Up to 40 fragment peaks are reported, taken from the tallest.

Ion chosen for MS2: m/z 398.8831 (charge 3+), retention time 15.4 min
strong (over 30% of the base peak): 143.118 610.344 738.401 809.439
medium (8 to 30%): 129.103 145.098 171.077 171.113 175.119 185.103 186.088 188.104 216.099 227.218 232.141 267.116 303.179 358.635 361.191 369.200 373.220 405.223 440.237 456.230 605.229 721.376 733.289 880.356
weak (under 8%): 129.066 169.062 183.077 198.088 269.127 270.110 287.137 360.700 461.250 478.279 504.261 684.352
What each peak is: y1 175.119 | y2 303.179 | y3 440.237 | y5 610.344 | y6 738.401 | y7 809.439 | y7++ 405.223 | b2 171.113 | y6-NH3 721.376 | y6-NH3++ 361.191 | y9-NH3++ 504.261 | a2 143.118 | internal-QG 186.088 | internal-NT-CO 188.104 | internal-NT-H2O 198.088 | internal-NT 216.099 | internal-NTA-H2O 269.127 | internal-NTA 287.137
Candidate: AVNTAQGLHQR (near certain)
Precursor error: +0.8 ppm; Intensity explained: 62%; Protein: Stx6 protein (stx6, Q567Y3); Position in protein: 17-27; Precursor neutral mass: 1193.627 Da; Order taken from the database: A1-V2, N3-T4, G7-L8

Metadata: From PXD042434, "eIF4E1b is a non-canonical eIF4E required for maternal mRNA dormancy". The sample was prepared from Danio rerio. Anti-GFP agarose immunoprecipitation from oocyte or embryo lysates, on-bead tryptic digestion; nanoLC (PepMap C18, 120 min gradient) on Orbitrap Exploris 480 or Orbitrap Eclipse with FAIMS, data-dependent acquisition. Protease for the digest: trypsin. MS2 fragmentation method: HCD.